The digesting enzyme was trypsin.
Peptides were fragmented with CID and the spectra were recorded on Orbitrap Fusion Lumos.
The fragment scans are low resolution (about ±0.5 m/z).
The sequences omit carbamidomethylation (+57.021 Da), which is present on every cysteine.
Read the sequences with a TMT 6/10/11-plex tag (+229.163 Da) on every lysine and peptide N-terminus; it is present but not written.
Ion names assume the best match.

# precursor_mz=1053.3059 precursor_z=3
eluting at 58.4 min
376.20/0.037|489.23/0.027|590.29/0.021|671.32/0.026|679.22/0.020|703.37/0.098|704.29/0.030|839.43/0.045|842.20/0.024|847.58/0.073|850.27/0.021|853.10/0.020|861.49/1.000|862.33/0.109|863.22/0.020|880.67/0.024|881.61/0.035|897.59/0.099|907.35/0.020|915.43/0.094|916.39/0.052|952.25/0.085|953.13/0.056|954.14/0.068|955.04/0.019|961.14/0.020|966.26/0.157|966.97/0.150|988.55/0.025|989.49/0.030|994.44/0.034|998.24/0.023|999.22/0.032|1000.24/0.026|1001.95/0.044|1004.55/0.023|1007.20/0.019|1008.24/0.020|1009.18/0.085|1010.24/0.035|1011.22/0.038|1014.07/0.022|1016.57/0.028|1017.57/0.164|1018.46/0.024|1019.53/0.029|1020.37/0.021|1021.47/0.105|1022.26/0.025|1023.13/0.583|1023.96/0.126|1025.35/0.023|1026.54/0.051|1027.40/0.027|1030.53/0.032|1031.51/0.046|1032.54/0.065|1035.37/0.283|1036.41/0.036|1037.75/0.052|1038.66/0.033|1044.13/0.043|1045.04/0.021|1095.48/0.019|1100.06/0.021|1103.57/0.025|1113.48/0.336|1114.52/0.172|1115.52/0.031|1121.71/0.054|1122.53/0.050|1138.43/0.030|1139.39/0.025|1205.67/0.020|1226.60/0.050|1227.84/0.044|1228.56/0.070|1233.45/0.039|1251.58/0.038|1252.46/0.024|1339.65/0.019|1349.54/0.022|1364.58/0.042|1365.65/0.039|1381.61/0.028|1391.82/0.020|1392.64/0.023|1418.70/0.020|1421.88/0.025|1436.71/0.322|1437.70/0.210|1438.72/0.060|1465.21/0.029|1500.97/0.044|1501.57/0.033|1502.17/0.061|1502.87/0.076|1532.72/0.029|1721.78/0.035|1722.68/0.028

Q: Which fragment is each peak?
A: [(376.20, "y_1"), (489.23, "y_2"), (590.29, "y_3"), (679.22, "b_5"), (703.37, "y_4"), (704.29, "y_4 M+1"), (861.49, "b_12^2+"), (897.59, "y_12^2+"), (915.43, "y_6"), (916.39, "y_6 M+1"), (952.25, "b_7"), (953.13, "b_7 M+1"), (954.14, "y_13^2+"), (966.26, "b_14^2+"), (1016.57, "y_7"), (1023.13, "b_15^2+"), (1103.57, "y_16^2+"), (1113.48, "y_8"), (1114.52, "y_8 M+1"), (1138.43, "b_9"), (1139.39, "b_9 M+1"), (1226.60, "y_9"), (1233.45, "b_10-H2O"), (1251.58, "b_10"), (1252.46, "b_10 M+1"), (1339.65, "y_10"), (1364.58, "b_11"), (1365.65, "b_11 M+1"), (1418.70, "y_11-H2O"), (1436.71, "y_11"), (1437.70, "y_11 M+1"), (1721.78, "b_12"), (1722.68, "b_12 M+1")]

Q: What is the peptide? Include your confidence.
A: {"SGSAFCLVSILKPLLPTPDLTLK": 0.99}

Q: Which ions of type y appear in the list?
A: y1, y2, y3, y4, y6, y7, y8, y9, y10, y11, y12, y13 and y16.